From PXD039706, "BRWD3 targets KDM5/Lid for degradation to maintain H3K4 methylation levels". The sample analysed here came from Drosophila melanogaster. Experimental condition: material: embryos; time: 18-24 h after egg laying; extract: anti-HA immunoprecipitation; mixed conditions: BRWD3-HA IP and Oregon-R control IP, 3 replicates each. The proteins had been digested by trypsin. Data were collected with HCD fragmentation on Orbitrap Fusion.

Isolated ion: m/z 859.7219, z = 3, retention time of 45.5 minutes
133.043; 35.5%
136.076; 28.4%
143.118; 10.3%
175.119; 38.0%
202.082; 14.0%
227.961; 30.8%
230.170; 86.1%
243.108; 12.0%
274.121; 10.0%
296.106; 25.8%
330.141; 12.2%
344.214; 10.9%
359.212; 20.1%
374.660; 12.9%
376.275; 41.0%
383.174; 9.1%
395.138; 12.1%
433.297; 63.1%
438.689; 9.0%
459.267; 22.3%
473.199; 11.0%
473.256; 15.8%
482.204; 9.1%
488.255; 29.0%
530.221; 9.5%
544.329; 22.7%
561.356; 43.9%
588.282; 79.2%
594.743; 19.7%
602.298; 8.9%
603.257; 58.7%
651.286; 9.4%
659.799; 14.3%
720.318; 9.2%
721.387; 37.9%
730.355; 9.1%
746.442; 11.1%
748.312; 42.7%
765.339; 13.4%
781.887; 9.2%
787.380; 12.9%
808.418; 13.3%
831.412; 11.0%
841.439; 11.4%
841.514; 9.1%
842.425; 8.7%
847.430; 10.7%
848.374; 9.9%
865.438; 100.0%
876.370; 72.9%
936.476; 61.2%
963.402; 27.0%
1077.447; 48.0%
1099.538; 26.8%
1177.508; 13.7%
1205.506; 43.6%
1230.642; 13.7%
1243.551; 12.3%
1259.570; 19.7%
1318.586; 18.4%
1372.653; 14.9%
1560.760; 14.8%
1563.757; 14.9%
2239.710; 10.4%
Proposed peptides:
1) [TMT6plex]-NEDC[Carbamidomethyl]QSNQLC[Carbamidomethyl]YAGSC[Carbamidomethyl]QGK[TMT6plex] [0.99]
PTMs: a TMT 6/10/11-plex tag on the N-terminus, carbamidomethylation on C4, carbamidomethylation on C10, carbamidomethylation on C15 and a TMT 6/10/11-plex tag on K18
Elemental formula: C97[13C]8H167N29[15N]2O38S3
Calculated mass: 2576.1460 Da
Share of listed intensity explained: 67%
Bond coverage: 17 of 17
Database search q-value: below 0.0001
Protein: Dumpy, isoform Q (dpy, M9PB30)
Species: Drosophila melanogaster
Residues whose order the peaks leave open: none
Annotation: 376.275 [y1 +K[TMT6plex]] | 433.297 [y2 +G] | 561.356 [y3 +Q] | 721.387 [y4 +C[Carbamidomethyl]] | 808.418 [y5 +S] | 865.438 [y6 +G] | 936.476 [y7 +A] | 1099.538 [y8 +Y] | 1259.570 [y9 +C[Carbamidomethyl]] | 1372.653 [y10 +L] | 344.214 [b1 +[TMT6plex]-N] | 473.256 [b2 +E] | 588.282 [b3 +D] | 748.312 [b4 +C[Carbamidomethyl]] | 876.370 [b5 +Q] | 963.402 [b6 +S] | 1077.447 [b7 +N] | 1205.506 [b8 +Q] | 1318.586 [b9 +L] | 544.329 [y3-NH3] | 847.430 [y6-H2O] | 720.318 [a4] | 848.374 [a5] | 1177.508 [a8] | 202.082 [int(SN)] | 243.108 [int(NQ)] | 274.121 [int(LC[Carbamidomethyl])] | 330.141 [int(QSN)] | 395.138 [int(C[Carbamidomethyl]YA)] | 133.043 [C(cam) immonium] | 136.076 [Y immonium] | 230.170 [intact tag]